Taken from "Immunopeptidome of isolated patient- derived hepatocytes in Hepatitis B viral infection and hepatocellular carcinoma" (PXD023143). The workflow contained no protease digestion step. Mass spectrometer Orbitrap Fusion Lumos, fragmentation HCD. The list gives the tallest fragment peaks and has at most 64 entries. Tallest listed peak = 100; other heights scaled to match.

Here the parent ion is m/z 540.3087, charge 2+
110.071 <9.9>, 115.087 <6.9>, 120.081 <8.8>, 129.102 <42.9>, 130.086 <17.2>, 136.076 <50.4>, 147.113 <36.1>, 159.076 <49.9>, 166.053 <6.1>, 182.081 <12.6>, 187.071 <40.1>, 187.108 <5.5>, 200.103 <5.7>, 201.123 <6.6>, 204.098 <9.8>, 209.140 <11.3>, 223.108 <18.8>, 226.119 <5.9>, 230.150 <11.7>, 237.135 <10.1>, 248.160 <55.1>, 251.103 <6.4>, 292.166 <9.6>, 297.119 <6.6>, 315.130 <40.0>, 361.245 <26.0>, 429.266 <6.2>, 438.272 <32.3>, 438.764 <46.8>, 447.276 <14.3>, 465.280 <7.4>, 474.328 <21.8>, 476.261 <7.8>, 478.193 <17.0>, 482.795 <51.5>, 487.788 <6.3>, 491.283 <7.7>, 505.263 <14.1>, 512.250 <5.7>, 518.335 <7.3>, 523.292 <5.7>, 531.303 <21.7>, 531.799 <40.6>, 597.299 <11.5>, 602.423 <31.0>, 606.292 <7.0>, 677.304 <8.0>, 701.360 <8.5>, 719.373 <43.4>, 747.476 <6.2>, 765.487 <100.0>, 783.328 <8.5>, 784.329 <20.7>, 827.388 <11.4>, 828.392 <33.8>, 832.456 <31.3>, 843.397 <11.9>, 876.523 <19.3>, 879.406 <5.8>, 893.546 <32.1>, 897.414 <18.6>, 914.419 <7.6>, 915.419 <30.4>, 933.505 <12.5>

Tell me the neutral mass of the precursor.
Subtract 1.00728 from the m/z and multiply the result by 2: 1078.603 Da.

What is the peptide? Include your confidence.
DAQYKIITK, confident, 99%

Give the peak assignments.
{"129.102": "y1-H2O", "130.086": "y1-NH3", "136.076": "Y immonium", "147.113": "y1", "159.076": "a2", "187.071": "b2", "200.103": "internal AQ", "230.150": "y2-H2O", "248.160": "y2", "292.166": "internal YK", "297.119": "b3-H2O", "315.130": "b3", "361.245": "y3", "438.272": "y7-H2O++", "438.764": "y7-NH3++", "447.276": "y7++", "474.328": "y4", "478.193": "b4", "482.795": "y8++", "518.335": "internal YKII", "531.303": "precursor-H2O++", "531.799": "precursor-NH3++", "602.423": "y5", "606.292": "b5", "701.360": "b6-H2O", "719.373": "b6", "747.476": "y6-H2O", "765.487": "y6", "832.456": "b7", "876.523": "y7-NH3", "893.546": "y7", "933.505": "b8"}

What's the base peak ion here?
The ion observed at m/z 765.487 is y6. It represents the last 6 residues (YKIITK), charge 1+.

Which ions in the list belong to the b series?
b2, b3, b4, b5, b6, b7 and b8.